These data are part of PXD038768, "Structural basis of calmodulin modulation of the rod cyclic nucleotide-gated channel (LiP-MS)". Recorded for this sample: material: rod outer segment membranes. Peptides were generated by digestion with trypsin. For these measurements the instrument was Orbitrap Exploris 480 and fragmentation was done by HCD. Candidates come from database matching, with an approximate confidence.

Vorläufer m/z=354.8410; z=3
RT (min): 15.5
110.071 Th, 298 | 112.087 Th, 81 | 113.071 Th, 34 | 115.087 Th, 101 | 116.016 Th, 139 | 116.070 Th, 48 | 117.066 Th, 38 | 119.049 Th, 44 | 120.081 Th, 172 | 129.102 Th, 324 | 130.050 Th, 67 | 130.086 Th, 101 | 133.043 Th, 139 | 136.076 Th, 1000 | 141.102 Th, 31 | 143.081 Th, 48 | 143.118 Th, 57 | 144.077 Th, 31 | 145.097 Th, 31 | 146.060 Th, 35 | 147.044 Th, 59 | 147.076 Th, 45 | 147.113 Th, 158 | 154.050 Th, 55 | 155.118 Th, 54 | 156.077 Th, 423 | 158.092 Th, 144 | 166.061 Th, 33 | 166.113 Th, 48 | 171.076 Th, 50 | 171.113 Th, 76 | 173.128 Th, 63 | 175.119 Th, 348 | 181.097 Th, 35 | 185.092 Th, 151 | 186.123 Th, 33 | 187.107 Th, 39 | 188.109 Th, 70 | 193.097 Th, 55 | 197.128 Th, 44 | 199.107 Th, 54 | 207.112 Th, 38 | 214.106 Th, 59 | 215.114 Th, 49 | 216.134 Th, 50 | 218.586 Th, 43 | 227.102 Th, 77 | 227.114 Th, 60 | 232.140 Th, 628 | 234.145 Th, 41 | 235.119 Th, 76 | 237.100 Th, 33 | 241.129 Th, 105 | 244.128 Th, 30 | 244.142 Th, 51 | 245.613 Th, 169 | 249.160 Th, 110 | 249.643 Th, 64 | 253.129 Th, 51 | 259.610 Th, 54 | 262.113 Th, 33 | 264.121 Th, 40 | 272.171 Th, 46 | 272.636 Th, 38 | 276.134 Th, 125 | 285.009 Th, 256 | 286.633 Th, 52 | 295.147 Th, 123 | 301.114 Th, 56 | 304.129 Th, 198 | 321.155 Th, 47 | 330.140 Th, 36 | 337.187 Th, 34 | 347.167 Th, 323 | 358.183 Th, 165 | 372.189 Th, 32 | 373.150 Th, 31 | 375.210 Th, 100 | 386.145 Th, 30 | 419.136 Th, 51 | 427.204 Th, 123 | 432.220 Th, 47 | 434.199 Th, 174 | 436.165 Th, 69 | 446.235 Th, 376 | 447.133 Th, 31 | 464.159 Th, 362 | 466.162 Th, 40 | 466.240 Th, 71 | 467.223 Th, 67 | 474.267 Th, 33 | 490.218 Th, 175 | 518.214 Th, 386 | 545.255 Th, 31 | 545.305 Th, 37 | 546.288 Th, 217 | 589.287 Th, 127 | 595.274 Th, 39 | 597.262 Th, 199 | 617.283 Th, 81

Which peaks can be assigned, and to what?
- 175.119: y1 +R
- 232.140: y2 +G
- 347.167: y3 +D
- 446.235: y4 +V
- 545.305: y5 +V
- 244.142: b2 +SR
- 358.183: b3 +N
- 518.214: b4 +C(cam)
- 259.610: b4++
- 617.283: b5 +V
- 158.092: y1-NH3
- 215.114: y2-NH3
- 330.140: y3-NH3
- 227.114: b2-NH3
- 490.218: a4
- 589.287: a5
- 112.087: immonium R-NH3
- 133.043: immonium C(cam)

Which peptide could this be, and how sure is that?
  SRNC(cam)VVDGR, very strong, 99%

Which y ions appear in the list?
y1, y2, y3, y4 and y5.

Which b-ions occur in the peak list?
b2, b3, b4 and b5.